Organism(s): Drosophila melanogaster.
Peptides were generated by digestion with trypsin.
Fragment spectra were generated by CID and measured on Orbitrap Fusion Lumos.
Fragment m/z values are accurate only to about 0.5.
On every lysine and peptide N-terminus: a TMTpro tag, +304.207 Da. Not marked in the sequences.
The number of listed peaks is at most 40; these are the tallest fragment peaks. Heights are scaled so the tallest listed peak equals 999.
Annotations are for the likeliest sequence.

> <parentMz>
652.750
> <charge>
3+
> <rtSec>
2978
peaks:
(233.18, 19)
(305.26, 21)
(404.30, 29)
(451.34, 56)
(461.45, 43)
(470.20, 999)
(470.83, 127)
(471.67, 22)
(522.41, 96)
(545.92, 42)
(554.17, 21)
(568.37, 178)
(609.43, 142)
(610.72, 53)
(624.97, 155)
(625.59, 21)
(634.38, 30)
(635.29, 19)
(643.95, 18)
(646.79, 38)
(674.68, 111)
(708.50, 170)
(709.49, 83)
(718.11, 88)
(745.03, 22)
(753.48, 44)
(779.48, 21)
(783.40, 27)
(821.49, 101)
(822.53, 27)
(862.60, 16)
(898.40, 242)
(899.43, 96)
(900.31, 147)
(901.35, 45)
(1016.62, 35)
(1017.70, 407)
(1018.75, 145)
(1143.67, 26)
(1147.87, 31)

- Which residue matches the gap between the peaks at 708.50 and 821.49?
  It works out to 112.99, which fits leucine or isoleucine (L/I) (residue mass 113.08).

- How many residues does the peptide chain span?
  Residue count: 10.

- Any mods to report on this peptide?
  No modification to report.

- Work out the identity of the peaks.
  y1 451.34
y2 522.41
y3 609.43
y3++ 305.26
y4 708.50
y5 821.49
y7 1017.70
b3++ 470.20
b5++ 568.37
b6++ 624.97
b7++ 674.68
b8++ 718.11
b9++ 753.48
prec-H2O+++ 646.79
y4 isotope 709.49
y5 isotope 822.53
y7 isotope 1018.75

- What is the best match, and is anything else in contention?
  {"SKDPVIVSAK": "confident"}

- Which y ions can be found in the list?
  y1, y2, y3, y4, y5 and y7.